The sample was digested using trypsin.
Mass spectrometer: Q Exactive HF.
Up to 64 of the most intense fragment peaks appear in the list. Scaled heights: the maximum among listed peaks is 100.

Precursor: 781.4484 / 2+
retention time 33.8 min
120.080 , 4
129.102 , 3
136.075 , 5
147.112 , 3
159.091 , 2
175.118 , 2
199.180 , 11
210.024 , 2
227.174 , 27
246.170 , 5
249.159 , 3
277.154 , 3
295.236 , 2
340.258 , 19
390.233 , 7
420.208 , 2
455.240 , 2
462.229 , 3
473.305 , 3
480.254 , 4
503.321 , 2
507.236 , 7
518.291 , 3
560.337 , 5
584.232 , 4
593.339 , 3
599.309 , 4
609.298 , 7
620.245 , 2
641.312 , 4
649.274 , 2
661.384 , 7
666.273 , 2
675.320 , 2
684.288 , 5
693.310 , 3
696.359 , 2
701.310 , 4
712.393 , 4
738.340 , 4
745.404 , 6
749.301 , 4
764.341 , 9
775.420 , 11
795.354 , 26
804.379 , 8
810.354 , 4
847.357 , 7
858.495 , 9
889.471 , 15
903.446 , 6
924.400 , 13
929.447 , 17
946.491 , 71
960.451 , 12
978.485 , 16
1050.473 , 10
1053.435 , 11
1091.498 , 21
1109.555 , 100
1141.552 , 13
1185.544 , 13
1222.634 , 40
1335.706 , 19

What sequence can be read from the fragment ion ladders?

The neutral mass calculated from the precursor m/z 781.4484 and charge 2+ is 1560.882 Da.

y ions, from the C-terminus, starting at water plus a proton (19.018):
y1 147.112: +128.094 = K
y ion 473.305: +326.193 = a stretch that the mass alone does not identify
y ion 560.337: +87.032 = S
y ion 661.384: +101.047 = T
y ion 775.420: +114.036 = N
y ion 889.471: +114.051 = N
y ion 946.491: +57.020 = G
y ion 1109.555: +163.064 = Y
y ion 1222.634: +113.079 = L/I
Beyond the last y ion, up to the whole peptide (MH+): 339.26 = a stretch that the mass alone does not identify

b ions, from the N-terminus, starting at a proton (1.007):
b2 227.174: +226.167 = a mass that would fit L/I + L/I
b3 340.258: +113.084 = L/I

The steps fix <gap 226.167>LLYGNNTS<gap 326.193>K, where a mass stands for residues that they leave open. I and L are not distinguished.

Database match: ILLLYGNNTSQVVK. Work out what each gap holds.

IL weighs 226.168, for the gap of 226.167.
QVV weighs 326.195, for the gap of 326.193.
Calculated mass 1560.888 Da; observed 1560.882 Da.

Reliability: confident, 99%
Interpreted peaks: {"129.102": "y1-H2O", "136.075": "Y immonium", "147.112": "y1", "199.180": "a2", "227.174": "b2", "249.159": "LY-CO internal", "277.154": "LY internal", "340.258": "b3", "390.233": "LLY internal", "473.305": "y4", "503.321": "LLLY internal", "560.337": "y5", "661.384": "y6", "775.420": "y7", "889.471": "y8", "946.491": "y9", "1109.555": "y10", "1222.634": "y11"}